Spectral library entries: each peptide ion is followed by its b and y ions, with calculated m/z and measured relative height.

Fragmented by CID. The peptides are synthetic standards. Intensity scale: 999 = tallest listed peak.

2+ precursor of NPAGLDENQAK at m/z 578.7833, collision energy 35
212.103 181 b2
218.150 56 y2
283.140 117 b3
295.151 12 y5(2+)
340.162 88 b4
346.208 24 y3
409.206 38 y7(2+)
453.246 139 b5
460.251 122 y4
473.235 168 y9(2+)
521.762 765 y10(2+)
568.273 82 b6
589.294 160 y5
697.315 57 b7
704.321 621 y6
811.358 31 b8
817.405 264 y7
874.427 999 y8
939.417 72 b9
945.464 203 y9
1010.454 66 b10
1042.516 4 y10

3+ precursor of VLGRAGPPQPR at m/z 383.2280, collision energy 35
175.119 1 y1
200.619 1 y3(2+)
213.160 139 b2
249.145 4 y4(2+)
249.163 4 b5(2+)
270.181 2 b3
272.172 16 y2
277.674 7 b6(2+)
297.672 25 y5(2+)
326.182 45 y6(2+)
326.200 45 b7(2+)
361.701 2 y7(2+)
374.727 7 b8(2+)
400.230 8 y3
426.282 1 b4
438.756 15 b9(2+)
439.751 5 y8(2+)
468.262 999 y9(2+)
487.283 1 b10(2+)
497.283 63 y4
497.319 63 b5
524.804 376 y10(2+)
554.341 19 b6
594.336 4 y5
651.357 2 y6
651.394 2 b7
722.394 2 y7
876.505 1 b9

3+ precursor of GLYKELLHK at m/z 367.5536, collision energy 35
147.113 29 y1
171.113 75 b2
199.132 12 y3(2+)
255.674 77 y4(2+)
284.172 22 y2
296.160 5 b5(2+)
334.176 3 b3
352.703 18 b6(2+)
384.242 24 y6(2+)
397.256 53 y3
409.245 4 b7(2+)
462.271 7 b4
465.774 999 y7(2+)
477.774 25 b8(2+)
510.340 13 y4
522.316 75 y8(2+)
591.314 24 b5
639.382 26 y5
704.398 14 b6
767.477 2 y6
817.482 5 b7

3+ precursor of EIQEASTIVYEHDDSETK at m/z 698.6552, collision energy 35
243.134 16 b2
248.160 11 y2
290.135 18 y5(2+)
347.648 2 y6(2+)
371.193 12 b3
377.203 1 y3
416.178 6 y7(2+)
464.235 10 y4
480.699 14 y8(2+)
500.235 10 b4
562.231 168 y9(2+)
571.272 13 b5
579.262 14 y5
611.765 383 y10(2+)
658.304 42 b6
668.307 85 y11(2+)
718.831 185 y12(2+)
758.352 2 b13(2+)
759.352 3 b7
762.347 800 y13(2+)
797.865 680 y14(2+)
815.865 2 b14(2+)
831.348 12 y7
859.381 4 b15(2+)
862.386 999 y15(2+)
872.436 2 b8
923.903 17 b16(2+)
926.416 376 y16(2+)
960.391 2 y8
971.504 8 b9
1123.454 6 y9
1134.568 4 b10
1222.522 6 y10

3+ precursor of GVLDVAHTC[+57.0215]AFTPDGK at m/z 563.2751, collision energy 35
204.134 15 y2
259.134 10 y5(2+)
270.181 75 b3
319.161 9 y3
346.690 22 b7(2+)
368.187 28 y7(2+)
385.208 53 b4
397.214 52 b8(2+)
416.214 77 y4
448.203 23 y8(2+)
477.229 172 b9(2+)
484.277 194 b5
512.748 112 b10(2+)
517.262 132 y5
555.314 37 b6
567.256 2 y10(2+)
586.282 95 b11(2+)
602.774 484 y11(2+)
636.806 107 b12(2+)
652.309 170 y12(2+)
664.330 116 y6
685.332 27 b13(2+)
692.373 33 b7
709.822 999 y13(2+)
735.367 96 y7
742.846 69 b14(2+)
771.356 26 b15(2+)
793.420 16 b8
815.898 10 y15(2+)
895.398 8 y8
953.451 48 b9
996.445 26 y9
1024.488 22 b10
1171.556 2 b11
1272.604 3 b12

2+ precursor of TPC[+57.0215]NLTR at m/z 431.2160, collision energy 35
175.119 60 y1
199.108 437 b2
252.150 7 y4(2+)
276.167 90 y2
332.166 261 y5(2+)
359.138 53 b3
380.692 999 y6(2+)
389.251 106 y3
473.181 21 b4
503.294 132 y4
586.265 27 b5
663.324 237 y5
687.313 17 b6
760.377 25 y6

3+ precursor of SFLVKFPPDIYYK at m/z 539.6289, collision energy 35
235.108 126 b2
237.123 4 y3(2+)
288.181 3 b5(2+)
293.665 3 y4(2+)
310.176 5 y2
348.192 51 b3
351.179 1 y5(2+)
361.715 3 b6(2+)
399.705 5 y6(2+)
410.242 25 b7(2+)
447.260 22 b4
448.232 84 y7(2+)
458.768 7 b8(2+)
473.239 12 y3
516.282 16 b9(2+)
521.766 38 y8(2+)
572.824 4 b10(2+)
575.355 6 b5
585.813 45 y9(2+)
586.324 55 y4
635.348 268 y10(2+)
654.355 6 b11(2+)
691.890 999 y11(2+)
701.350 10 y5
722.424 36 b6
735.887 3 b12(2+)
798.403 35 y6
819.476 3 b7
895.456 18 y7
916.529 1 b8
1031.556 1 b9
1042.524 13 y8
1170.619 1 y9
1307.703 1 b11

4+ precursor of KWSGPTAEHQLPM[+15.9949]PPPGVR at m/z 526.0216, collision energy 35
158.094 16 b2(2+)
166.108 4 y3(2+)
175.119 45 y1
214.634 11 y4(2+)
230.121 15 b4(2+)
263.161 39 y5(2+)
274.187 8 y2
311.687 260 y6(2+)
315.182 14 b2
329.171 22 b6(2+)
331.209 26 y3
332.163 11 b9(3+)
364.690 19 b7(2+)
374.849 3 b10(3+)
385.205 29 y7(2+)
402.214 21 b3
412.544 54 b11(3+)
415.557 30 y11(3+)
428.262 122 y4
429.211 43 b8(2+)
433.731 111 y8(2+)
444.895 196 b12(3+)
458.571 46 y12(3+)
459.235 45 b4
482.250 82 y13(3+)
490.273 102 y9(2+)
493.906 993 b13(3+)
497.741 77 b9(2+)
526.257 1 b14(3+)
548.284 16 y15(3+)
554.303 30 y10(2+)
556.288 22 b5
561.770 63 b10(2+)
567.291 23 y16(3+)
596.302 35 y17(3+)
618.312 999 b11(2+)
622.367 777 y6
642.989 68 b18(3+)
657.336 64 b6
658.328 180 y18(3+)
666.838 91 b12(2+)
687.353 97 y12(2+)
722.872 54 y13(2+)
728.373 5 b7
740.356 687 b13(2+)
769.403 13 y7
773.396 14 y14(2+)
788.882 8 b14(2+)
837.409 6 b15(2+)
850.433 11 y16(2+)
857.415 10 b8
866.455 6 y8
893.949 8 y17(2+)
914.446 5 b17(2+)
963.980 3 b18(2+)
986.989 1 y18(2+)
994.474 3 b9
1107.598 3 y10
1122.533 1 b10
1235.617 1 b11
1244.657 1 y11